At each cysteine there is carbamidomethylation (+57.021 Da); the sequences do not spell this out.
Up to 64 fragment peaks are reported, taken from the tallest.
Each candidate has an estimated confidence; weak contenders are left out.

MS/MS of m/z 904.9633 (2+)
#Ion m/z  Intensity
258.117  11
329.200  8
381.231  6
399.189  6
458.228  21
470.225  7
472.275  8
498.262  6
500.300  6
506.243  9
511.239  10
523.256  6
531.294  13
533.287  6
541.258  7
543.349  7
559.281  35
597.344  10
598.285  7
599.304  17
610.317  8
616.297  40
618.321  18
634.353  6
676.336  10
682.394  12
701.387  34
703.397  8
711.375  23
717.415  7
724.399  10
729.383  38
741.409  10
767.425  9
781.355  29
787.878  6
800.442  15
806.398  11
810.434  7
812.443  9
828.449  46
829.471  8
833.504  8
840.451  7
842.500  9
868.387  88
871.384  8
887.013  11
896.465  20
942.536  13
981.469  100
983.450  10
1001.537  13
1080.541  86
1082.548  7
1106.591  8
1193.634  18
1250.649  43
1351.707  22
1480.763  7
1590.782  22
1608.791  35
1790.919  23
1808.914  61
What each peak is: [(531.294, "y5"), (618.321, "y6"), (781.355, "y7"), (868.387, "y8"), (981.469, "y9"), (1080.541, "y10"), (1193.634, "y11"), (1250.649, "y12"), (1351.707, "y13"), (1480.763, "y14"), (1608.791, "y15"), (458.228, "b4"), (559.281, "b5"), (616.297, "b6"), (729.383, "b7"), (828.449, "b8"), (1590.782, "y15-18"), (541.258, "b5-18"), (598.285, "b6-18"), (711.375, "b7-18"), (810.434, "b8-18"), (701.387, "a7"), (1808.914, "precursor")]
Possible identities:
#1 SLQETGIVLSM(+31.99)SDGIAR (confidence 90%)
Modified residues: dioxidation on M11
Precursor error: +7.4 ppm
Matched intensity: 68%
Bonds covered: 11 of 16
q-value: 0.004
Protein match: ATP synthase subunit alpha (atp1, A0A222AK68)
Position in protein: 21-37
Organism: Phytophthora nicotianae
Order not shown by the fragments: S1-L2, D13-R17

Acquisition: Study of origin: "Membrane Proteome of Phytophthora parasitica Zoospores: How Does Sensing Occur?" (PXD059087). The sample was obtained from Phytophthora nicotianae. The sample: material: zoospore flagella membrane fraction; time: zoospore stage; medium: V8 liquid medium, then 2% water agar for 7 days, zoospores released in water; extract: membrane-enriched (Mem-PER), SDS-PAGE gel band in-gel tryptic digest. For digestion, trypsin was used. The experiment used timsTOF Pro as its mass spectrometer.